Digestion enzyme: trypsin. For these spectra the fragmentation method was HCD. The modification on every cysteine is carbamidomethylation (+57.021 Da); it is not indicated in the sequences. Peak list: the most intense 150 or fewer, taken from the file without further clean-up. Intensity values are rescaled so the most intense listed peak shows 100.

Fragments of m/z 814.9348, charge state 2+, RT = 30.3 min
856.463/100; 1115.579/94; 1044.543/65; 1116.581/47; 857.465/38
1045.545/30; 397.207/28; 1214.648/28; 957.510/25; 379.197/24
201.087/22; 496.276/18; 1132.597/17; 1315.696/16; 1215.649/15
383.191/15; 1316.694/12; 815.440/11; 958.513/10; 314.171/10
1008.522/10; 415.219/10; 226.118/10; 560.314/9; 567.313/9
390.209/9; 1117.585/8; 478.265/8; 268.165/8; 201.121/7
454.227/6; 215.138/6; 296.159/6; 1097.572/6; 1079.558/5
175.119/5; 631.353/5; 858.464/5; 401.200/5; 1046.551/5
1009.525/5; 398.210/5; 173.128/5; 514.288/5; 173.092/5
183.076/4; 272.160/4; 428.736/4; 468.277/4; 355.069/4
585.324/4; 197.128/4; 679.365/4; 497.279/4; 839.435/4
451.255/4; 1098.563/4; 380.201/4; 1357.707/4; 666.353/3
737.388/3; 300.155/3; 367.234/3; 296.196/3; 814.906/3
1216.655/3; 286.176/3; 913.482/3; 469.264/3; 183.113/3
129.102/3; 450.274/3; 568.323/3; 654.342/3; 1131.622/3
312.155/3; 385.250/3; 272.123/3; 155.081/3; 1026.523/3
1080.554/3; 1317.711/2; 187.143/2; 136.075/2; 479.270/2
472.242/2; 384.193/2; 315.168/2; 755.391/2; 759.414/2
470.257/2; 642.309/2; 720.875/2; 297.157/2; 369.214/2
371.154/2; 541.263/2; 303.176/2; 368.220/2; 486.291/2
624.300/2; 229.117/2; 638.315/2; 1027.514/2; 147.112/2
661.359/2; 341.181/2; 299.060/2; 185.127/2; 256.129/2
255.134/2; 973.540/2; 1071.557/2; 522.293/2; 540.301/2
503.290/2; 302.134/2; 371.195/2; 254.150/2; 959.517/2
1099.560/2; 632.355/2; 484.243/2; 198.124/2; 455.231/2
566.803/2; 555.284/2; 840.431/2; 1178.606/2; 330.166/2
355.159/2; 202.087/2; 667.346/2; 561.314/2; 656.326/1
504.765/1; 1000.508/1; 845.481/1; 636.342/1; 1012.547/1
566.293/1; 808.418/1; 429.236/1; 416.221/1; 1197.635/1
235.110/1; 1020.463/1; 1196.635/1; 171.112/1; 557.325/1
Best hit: EALTVASTPQAGLSQR (99%)
Monoisotopic mass: 1627.8529 Da
Bond coverage: 14 of 15
Peak labels: 171.112 (VA internal), 173.092 (a2), 173.128 (TV-CO internal), 175.119 (y1), 183.076 (b2-H2O), 183.113 (TV-H2O internal), 185.127 (AL internal), 187.143 (LT-CO internal), 197.128 (LT-H2O internal), 198.124 (PQ-CO internal), 201.087 (b2), 201.121 (TV internal), 215.138 (LT internal), 226.118 (PQ internal), 254.150 (TVA-H2O internal), 272.160 (TVA internal), 286.176 (a3), 296.159 (b3-H2O), 297.157 (PQA internal), 303.176 (y2), 314.171 (b3), 390.209 (y3), 397.207 (b4-H2O), 398.210 (b4-H2O isotope), 415.219 (b4), 416.221 (b4 isotope), 428.736 (y8^2), 429.236 (y8^2 isotope), 470.257 (y9-H2O^2), 486.291 (a5), 496.276 (b5-H2O), 497.279 (b5-H2O isotope), 503.290 (y4), 514.288 (b5), 557.325 (a6), 560.314 (y5), 561.314 (y5 isotope), 567.313 (b6-H2O), 585.324 (b6), 631.353 (y6), 632.355 (y6 isotope), 654.342 (b7-H2O), 755.391 (b8-H2O), 759.414 (y7), 839.435 (y8-NH3), 840.431 (y8-NH3 isotope), 856.463 (y8), 857.465 (y8 isotope), 858.464 (y8 2nd isotope), 957.510 (y9), 958.513 (y9 isotope), 959.517 (y9 2nd isotope), 1026.523 (y10-H2O), 1027.514 (y10-NH3), 1044.543 (y10), 1045.545 (y10 isotope), 1046.551 (y10 2nd isotope), 1097.572 (y11-H2O), 1115.579 (y11), 1116.581 (y11 isotope), 1117.585 (y11 2nd isotope), 1196.635 (y12-H2O), 1197.635 (y12-H2O isotope), 1214.648 (y12), 1215.649 (y12 isotope), 1216.655 (y12 2nd isotope), 1315.696 (y13), 1316.694 (y13 isotope)